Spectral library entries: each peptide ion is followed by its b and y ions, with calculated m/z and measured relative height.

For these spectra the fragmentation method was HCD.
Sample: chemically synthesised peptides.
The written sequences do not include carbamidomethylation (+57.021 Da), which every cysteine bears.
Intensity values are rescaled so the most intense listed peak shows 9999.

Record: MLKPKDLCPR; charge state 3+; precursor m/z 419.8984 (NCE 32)
[175.119] 1100 (y1)
[245.132] 500 (b2)
[272.172] 2500 (y2)
[357.204] 200 (b6++)
[394.708] 1600 (y6++)
[432.202] 2700 (y3)
[443.234] 9999 (y7++)
[507.282] 4199 (y8++)
[545.286] 4299 (y4)
[563.824] 1200 (y9++)
[660.313] 6201 (y5)
[788.408] 2700 (y6)
[885.461] 7900 (y7)

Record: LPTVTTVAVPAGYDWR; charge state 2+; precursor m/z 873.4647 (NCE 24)
[211.144] 469 (b2)
[312.192] 937 (b3)
[361.198] 2656 (y2)
[411.260] 1406 (b4)
[512.308] 1094 (b5)
[613.356] 625 (b6)
[696.310] 312 (y5)
[712.424] 1250 (b7)
[767.347] 156 (y6)
[783.461] 1406 (b8)
[816.923] 625 (y15++)
[864.400] 9999 (y7)
[882.529] 2187 (b9)
[963.468] 2812 (y8)
[1034.505] 5468 (y9)
[1133.574] 1719 (y10)
[1234.621] 1562 (y11)
[1335.669] 2500 (y12)
[1434.738] 469 (y13)
[1535.785] 469 (y14)

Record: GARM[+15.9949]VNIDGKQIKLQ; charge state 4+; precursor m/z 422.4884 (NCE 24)
[129.066] 500 (b2)
[143.087] 100 (b3++)
[147.076] 1700 (y1)
[216.605] 1100 (b4++)
[260.160] 1200 (y2)
[266.139] 700 (b5++)
[285.167] 900 (b3)
[315.203] 200 (y5++)
[323.160] 2199 (b6++)
[348.213] 700 (y9+++)
[379.250] 300 (y6++)
[379.703] 400 (b7++)
[386.228] 100 (y10+++)
[388.255] 1500 (y3)
[407.761] 4799 (y7++)
[432.202] 1800 (b4)
[437.216] 200 (b8++)
[465.274] 9999 (y8++)
[501.340] 1600 (y4)
[514.292] 200 (b14+++)
[520.296] 1800 (y13+++)
[521.816] 8500 (y9++)
[531.271] 2600 (b5)
[543.975] 200 (y14+++)
[578.838] 3999 (y10++)
[629.398] 1400 (y5)
[645.314] 1999 (b6)
[814.515] 300 (y7)
[929.541] 400 (y8)

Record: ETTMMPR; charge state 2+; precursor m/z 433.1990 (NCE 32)
[175.119] 3798 (y1)
[231.098] 400 (b2)
[267.630] 200 (y4++)
[272.172] 9398 (y2)
[403.212] 9999 (y3)
[534.253] 7597 (y4)
[635.300] 7299 (y5)
[736.348] 700 (y6)

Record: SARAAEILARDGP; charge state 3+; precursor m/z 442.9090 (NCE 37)
[116.071] 800 (y1)
[159.076] 200 (b2)
[173.092] 400 (y2)
[229.130] 100 (b5++)
[288.119] 300 (y3)
[293.651] 200 (b6++)
[314.674] 100 (y6++)
[315.178] 700 (b3)
[386.215] 400 (b4)
[444.220] 1000 (y4)
[457.252] 1700 (b5)
[515.257] 7699 (y5)
[577.817] 200 (b11++)
[586.294] 9999 (b6)
[628.341] 4899 (y6)
[699.378] 1600 (b7)
[741.425] 500 (y7)

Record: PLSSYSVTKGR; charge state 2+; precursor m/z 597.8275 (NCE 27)
[211.144] 3808 (b2)
[232.140] 476 (y2)
[298.176] 1904 (b3)
[385.208] 476 (b4)
[461.283] 1428 (y4)
[492.759] 5239 (y9++)
[549.301] 2380 (y10++)
[560.352] 952 (y5)
[647.383] 3332 (y6)
[810.447] 1904 (y7)
[897.479] 2380 (y8)
[984.511] 9999 (y9)
[1097.595] 1428 (y10)

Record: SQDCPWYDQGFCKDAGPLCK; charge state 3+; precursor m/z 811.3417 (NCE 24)
[216.098] 5610 (b2)
[307.143] 488 (y2)
[331.125] 2683 (b3)
[491.155] 2439 (b4)
[517.280] 366 (y4)
[524.749] 244 (y9++)
[574.302] 366 (y5)
[626.794] 488 (y11++)
[645.339] 732 (y6)
[690.824] 732 (y12++)
[748.337] 975 (y13++)
[760.366] 366 (y7)
[774.288] 244 (b6)
[829.869] 1708 (y14++)
[922.908] 975 (y15++)
[937.351] 244 (b7)
[971.435] 9999 (y16++)
[1048.491] 244 (y9)
[1051.450] 2561 (y17++)
[1108.964] 6098 (y18++)
[1252.581] 244 (y11)
[1380.640] 244 (y12)
[1495.667] 122 (y13)

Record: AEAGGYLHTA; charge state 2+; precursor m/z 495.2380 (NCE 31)
[191.103] 319 (y2)
[201.087] 9999 (b2)
[272.124] 851 (b3)
[302.658] 213 (y5++)
[328.162] 4148 (y3)
[359.680] 319 (y7++)
[395.198] 213 (y8++)
[441.246] 1383 (y4)
[604.309] 638 (y5)
[661.330] 1064 (y6)
[662.314] 319 (b7)
[718.352] 3510 (y7)
[789.389] 6171 (y8)
[900.421] 425 (b9)
[918.432] 213 (y9)